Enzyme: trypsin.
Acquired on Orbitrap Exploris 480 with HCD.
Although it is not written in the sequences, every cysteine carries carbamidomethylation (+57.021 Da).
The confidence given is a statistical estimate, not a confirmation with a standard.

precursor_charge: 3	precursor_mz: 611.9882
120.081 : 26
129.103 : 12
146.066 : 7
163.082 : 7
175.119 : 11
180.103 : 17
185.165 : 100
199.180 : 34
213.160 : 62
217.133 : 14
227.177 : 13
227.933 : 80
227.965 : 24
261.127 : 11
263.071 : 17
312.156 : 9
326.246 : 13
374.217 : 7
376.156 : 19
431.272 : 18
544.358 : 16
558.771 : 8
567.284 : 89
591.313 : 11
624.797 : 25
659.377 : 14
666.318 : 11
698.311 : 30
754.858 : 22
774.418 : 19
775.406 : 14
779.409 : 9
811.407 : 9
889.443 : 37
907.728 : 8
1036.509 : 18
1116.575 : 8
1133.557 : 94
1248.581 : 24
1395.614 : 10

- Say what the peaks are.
  y(1) 175.119, y(3) 431.272, y(4) 544.358, y(5) 659.377, y(6) 774.418, y(7) 889.443, y(8) 1036.509, y(9) 1133.557, y(9)++ 567.284, y(10) 1248.581, y(10)++ 624.797, y(11) 1395.614, y(11)++ 698.311, y(12)++ 754.858, y(13)++ 811.407, b(2) 213.160, b(3) 326.246, y(9)-NH3++ 558.771, y(11)-CH4SO++ 666.318, a(2) 185.165, internal IL-CO 199.180, internal IL 227.177, internal LM[Oxidation] 261.127, internal M[Oxidation]D 263.071, internal LM[Oxidation]D 376.156, immonium F 120.081

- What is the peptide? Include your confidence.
  * LVILM[Oxidation]DPFDDDLKQR [99%]

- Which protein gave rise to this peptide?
  Long-chain-fatty-acid--CoA ligase (Acsl5, A0AAX6SIW0, Heterocephalus glaber), residues 248 to 262; it is shared, with other genes numbering 1.